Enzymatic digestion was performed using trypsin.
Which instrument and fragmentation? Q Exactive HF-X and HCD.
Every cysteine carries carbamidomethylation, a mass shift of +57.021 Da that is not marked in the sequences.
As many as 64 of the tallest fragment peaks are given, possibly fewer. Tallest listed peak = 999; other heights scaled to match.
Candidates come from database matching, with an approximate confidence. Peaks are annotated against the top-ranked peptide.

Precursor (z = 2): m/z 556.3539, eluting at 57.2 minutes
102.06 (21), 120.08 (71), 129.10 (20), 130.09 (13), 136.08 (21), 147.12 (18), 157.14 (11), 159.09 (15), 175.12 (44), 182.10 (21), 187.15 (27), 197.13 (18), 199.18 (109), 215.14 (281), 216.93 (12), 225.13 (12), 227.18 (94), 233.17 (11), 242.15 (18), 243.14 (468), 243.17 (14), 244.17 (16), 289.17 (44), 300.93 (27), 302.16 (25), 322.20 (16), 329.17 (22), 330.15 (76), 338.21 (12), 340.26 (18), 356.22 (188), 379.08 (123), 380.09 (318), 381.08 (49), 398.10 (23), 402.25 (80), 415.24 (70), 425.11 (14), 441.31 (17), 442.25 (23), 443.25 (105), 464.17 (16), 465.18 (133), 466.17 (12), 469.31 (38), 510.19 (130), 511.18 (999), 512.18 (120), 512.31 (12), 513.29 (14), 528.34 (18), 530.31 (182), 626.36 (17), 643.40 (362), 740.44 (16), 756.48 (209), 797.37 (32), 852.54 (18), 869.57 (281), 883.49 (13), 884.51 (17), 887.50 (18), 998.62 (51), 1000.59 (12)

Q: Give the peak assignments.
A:
102.06,imm(E)
175.12,y1+
199.18,int LL-CO
215.14,a2+
225.13,b2-H2O+
227.18,int LL
242.15,int LQ
243.14,b2+
289.17,y2+
322.20,y5++
338.21,b3-H2O+
340.26,int LLL
356.22,b3+
402.25,y3+
441.31,a4+
469.31,b4+
513.29,y4-NH3+
530.31,y4+
643.40,y5+
756.48,y6+
852.54,y7-NH3+
869.57,y7+
998.62,y8+

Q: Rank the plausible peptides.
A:
1) LELLLQLNR (99%)